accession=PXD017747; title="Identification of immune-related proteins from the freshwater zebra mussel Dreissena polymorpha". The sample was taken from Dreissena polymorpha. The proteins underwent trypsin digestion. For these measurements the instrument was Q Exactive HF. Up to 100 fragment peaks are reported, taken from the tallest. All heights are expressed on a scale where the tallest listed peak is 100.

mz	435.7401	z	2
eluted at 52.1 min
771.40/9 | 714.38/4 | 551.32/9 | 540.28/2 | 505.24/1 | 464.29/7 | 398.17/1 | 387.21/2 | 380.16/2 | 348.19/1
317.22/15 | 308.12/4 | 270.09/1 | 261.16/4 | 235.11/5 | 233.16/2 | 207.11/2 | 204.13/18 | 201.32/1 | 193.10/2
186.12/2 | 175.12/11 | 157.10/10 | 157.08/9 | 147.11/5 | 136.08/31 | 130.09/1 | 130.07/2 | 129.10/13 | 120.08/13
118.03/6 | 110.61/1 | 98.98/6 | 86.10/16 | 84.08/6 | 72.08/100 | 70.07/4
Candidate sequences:
  VGYSFLGK [99%]
Precursor mass error: +1.1 ppm; Explained intensity: 85%; Cleavages seen: 7 of 7; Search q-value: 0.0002; Organism: Dreissena polymorpha
Ion assignments: 72.08 Imm-V | 84.08 Imm-K-NH3 | 86.10 Imm-L/I | 120.08 Imm-F | 129.10 a2 | 130.09 y1-NH3 | 136.08 Imm-Y | 147.11 y1 | 157.10 b2 | 186.12 y2-H2O | 204.13 y2 | 207.11 internal SF-CO | 233.16 internal FL-CO | 235.11 internal SF | 261.16 internal FL | 308.12 internal GYS | 317.22 y3 | 348.19 internal SFL | 380.16 internal YSF-H2O | 398.17 internal YSF | 464.29 y4 | 551.32 y5 | 714.38 y6 | 771.40 y7